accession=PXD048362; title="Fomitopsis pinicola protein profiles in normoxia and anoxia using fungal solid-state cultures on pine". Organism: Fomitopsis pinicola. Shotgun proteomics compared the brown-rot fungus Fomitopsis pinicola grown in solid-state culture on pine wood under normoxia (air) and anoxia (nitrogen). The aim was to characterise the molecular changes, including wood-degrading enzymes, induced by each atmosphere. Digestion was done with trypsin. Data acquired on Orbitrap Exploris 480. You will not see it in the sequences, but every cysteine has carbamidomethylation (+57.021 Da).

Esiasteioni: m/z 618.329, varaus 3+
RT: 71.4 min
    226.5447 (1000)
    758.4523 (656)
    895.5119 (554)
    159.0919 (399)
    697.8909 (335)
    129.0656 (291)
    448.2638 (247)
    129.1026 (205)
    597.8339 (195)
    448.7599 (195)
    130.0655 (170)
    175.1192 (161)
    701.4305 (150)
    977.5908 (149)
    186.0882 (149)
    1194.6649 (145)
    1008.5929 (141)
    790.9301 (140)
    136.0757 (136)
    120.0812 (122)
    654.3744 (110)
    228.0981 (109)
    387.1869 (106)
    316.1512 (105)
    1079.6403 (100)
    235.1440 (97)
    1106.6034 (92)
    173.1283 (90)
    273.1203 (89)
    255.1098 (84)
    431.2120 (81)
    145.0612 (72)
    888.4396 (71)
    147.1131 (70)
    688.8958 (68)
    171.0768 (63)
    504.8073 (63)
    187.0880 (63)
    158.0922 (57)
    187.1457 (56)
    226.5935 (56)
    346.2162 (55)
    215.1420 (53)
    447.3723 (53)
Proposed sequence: GAGSWSIDALHGGTLLAAR (99%)
Modifications: none
Elemental formula: C81H129N25O25
Calculated monoisotopic mass: 1851.9591 Da
Explained intensity: 60%
Order taken from the database: G1-A2, G13-A18
Marked peaks:
    226.5447 (1000) = unknown
    758.4523 (656) = y8
    895.5119 (554) = y9
    159.0919 (399) = imm. W
    697.8909 (335) = y14 2+
    129.0656 (291) = b2
    448.2638 (247) = y9 2+
    129.1026 (205) = unknown
    597.8339 (195) = y12 2+
    448.7599 (195) = unknown
    130.0655 (170) = unknown
    175.1192 (161) = y1
    701.4305 (150) = y7
    977.5908 (149) = unknown
    186.0882 (149) = b3
    1194.6649 (145) = y12
    1008.5929 (141) = y10
    790.9301 (140) = y15 2+
    136.0757 (136) = unknown
    120.0812 (122) = unknown
    654.3744 (110) = y13 2+
    228.0981 (109) = unknown
    387.1869 (106) = int. SIDA
    316.1512 (105) = int. SID
    1079.6403 (100) = y11
    235.1440 (97) = unknown
    1106.6034 (92) = unknown
    173.1283 (90) = unknown
    273.1203 (89) = b4
    255.1098 (84) = b4-H2O
    431.2120 (81) = unknown
    145.0612 (72) = int. GS
    888.4396 (71) = unknown
    147.1131 (70) = unknown
    688.8958 (68) = y14-H2O 2+
    171.0768 (63) = unknown
    504.8073 (63) = y10 2+
    187.0880 (63) = unknown
    158.0922 (57) = a3
    187.1457 (56) = unknown
    226.5935 (56) = unknown
    346.2162 (55) = unknown
    215.1420 (53) = unknown
    447.3723 (53) = unknown